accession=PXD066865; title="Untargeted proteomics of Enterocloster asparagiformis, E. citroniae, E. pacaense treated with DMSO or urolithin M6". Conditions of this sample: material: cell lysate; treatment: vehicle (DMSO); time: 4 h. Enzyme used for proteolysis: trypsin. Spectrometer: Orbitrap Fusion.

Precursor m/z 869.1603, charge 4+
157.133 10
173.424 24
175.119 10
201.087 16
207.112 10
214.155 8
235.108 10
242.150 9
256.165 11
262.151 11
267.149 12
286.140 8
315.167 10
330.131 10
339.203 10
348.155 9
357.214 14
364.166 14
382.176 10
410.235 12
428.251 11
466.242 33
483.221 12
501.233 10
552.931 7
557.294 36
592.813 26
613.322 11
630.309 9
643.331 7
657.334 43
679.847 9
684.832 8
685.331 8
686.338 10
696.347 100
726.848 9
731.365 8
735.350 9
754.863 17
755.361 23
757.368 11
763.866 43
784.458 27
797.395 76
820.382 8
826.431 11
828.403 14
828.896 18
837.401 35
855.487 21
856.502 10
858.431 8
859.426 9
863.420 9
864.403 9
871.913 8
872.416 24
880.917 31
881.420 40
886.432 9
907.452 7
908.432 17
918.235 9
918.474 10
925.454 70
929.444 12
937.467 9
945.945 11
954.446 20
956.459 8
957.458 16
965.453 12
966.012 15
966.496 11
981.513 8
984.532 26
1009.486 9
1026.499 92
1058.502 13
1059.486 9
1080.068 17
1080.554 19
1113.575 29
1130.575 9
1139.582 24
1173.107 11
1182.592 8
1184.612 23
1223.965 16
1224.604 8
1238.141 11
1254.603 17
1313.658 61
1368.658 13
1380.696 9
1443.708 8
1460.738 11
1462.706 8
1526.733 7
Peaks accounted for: no ion series assigned
Peptide call: not identified
Measured neutral mass: 3472.612 Da